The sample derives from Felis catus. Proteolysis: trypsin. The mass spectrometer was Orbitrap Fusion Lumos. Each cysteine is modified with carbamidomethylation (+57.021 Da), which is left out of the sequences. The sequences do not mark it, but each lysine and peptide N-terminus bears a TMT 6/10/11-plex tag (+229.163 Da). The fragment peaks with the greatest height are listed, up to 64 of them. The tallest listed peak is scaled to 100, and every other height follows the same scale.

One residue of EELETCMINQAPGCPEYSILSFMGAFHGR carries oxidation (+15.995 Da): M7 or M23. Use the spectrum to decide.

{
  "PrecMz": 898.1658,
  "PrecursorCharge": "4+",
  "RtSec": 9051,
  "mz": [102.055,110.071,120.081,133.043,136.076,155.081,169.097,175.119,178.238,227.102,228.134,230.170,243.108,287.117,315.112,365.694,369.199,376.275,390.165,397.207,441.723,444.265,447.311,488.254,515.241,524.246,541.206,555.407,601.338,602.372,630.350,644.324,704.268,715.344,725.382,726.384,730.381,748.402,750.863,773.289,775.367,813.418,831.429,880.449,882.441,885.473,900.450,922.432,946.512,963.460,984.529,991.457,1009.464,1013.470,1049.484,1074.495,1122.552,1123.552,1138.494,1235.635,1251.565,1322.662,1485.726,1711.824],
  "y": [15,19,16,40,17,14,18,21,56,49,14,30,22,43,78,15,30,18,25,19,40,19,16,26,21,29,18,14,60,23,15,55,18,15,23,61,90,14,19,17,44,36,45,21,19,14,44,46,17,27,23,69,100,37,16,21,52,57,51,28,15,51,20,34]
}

The modification is assigned to M7: EELETCM(+15.99)INQAPGCPEYSILSFMGAFHGR. Localization to M7 is in line with y9 at 1009.464, y10 at 1122.552 and b7 at 1138.494; localization to M23 is not.

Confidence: 99%
Matched peaks: 1009.46 = y9 | 730.38 = b4 | 315.11 = int PGC | 991.46 = b6 | 601.34 = b3 | 1123.55 = y10 iso1 | 644.32 = y6 | 1122.55 = y10 | 1138.49 = b7 | 1322.66 = y12 | 227.10 = int PE | 922.43 = y8 | 831.43 = b5 | 775.37 = y7 | 133.04 = immonium C(cam) | 1013.47 = y18^2+ | 813.42 = b5-H2O | 1711.82 = y15 | 369.20 = y3 | 230.17 = whole tag | 1235.64 = y11 | 963.46 = a6 | 488.25 = b2 | 390.17 = int PEY | 243.11 = int NQ | 1074.50 = b7-CH4SO | 175.12 = y1 | 1485.73 = y13 | 110.07 = immonium H | 704.27 = int PGCPEY | 169.10 = int AP | 541.21 = int PGCPE | 136.08 = immonium Y | 120.08 = immonium F | 102.06 = immonium E | 228.13 = int IN | 155.08 = int PG